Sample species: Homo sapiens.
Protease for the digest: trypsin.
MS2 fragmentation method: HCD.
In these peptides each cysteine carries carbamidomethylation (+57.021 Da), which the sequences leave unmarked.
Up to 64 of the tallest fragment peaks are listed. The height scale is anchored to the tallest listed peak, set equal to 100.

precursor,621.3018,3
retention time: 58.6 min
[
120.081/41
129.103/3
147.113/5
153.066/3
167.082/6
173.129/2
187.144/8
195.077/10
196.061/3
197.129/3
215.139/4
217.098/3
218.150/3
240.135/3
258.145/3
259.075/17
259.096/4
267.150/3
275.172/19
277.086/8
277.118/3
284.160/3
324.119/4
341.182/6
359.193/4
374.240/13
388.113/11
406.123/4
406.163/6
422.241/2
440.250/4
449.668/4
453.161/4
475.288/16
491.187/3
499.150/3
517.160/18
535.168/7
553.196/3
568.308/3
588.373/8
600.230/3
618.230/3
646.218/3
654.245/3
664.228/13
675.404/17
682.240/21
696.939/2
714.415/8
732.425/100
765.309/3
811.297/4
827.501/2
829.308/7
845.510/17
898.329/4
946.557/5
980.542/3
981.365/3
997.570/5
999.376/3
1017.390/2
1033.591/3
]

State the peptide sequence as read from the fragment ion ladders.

Taking the precursor at m/z 621.3018 with its charge of 3+, we get a neutral mass of 1860.884 Da.

The y series is read from the C-terminus and starts from water plus a proton (19.018):
y1 147.113: +128.095 = K
y2 218.150: +71.037 = A
y3 275.172: +57.022 = G
y4 374.240: +99.068 = V
y5 475.288: +101.048 = T
y6 588.373: +113.085 = L/I
y7 675.404: +87.031 = S
y8 732.425: +57.021 = G
y9 845.510: +113.085 = L/I
y10 946.557: +101.047 = T
y11 1033.591: +87.034 = S
Spacing between the final y ion and MH+: 828.30 = an open gap

b ions, from the N-terminus, starting at a proton (1.007):
b2 277.086: +276.079 = possibly E + M(+15.99)
b3 406.123: +129.037 = E
b4 535.168: +129.045 = E
b5 682.240: +147.072 = F
b6 829.308: +147.068 = F
b8 1017.390: +188.082 = possibly S + T

From these steps alone: [276.079]EEFFSTLGSLTVGAK. L is written for L/I.

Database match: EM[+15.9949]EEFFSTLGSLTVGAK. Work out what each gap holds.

Gap 276.079 -> EM[+15.9949] (276.078)
Its calculated mass is 1860.882 Da, and the precursor gives 1860.884.

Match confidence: near certain
Ions assigned:
120.081	Imm-F
129.103	y1-H2O
147.113	y1
187.144	internal TL-CO
197.129	internal TL-H2O
215.139	internal TL
218.150	y2
258.145	y3-NH3
259.075	b2-H2O
275.172	y3
277.086	b2
277.118	internal EF
359.193	internal STLG
374.240	y4
406.123	b3
406.163	internal EEF
475.288	y5
517.160	b4-H2O
535.168	b4
553.196	internal M[+15.9949]EEF
588.373	y6
654.245	a5
664.228	b5-H2O
675.404	y7
682.240	b5
714.415	y8-H2O
732.425	y8
765.309	b6-CH4SO
811.297	b6-H2O
827.501	y9-H2O
829.308	b6
845.510	y9
898.329	b7-H2O
946.557	y10
999.376	b8-H2O
1017.390	b8
1033.591	y11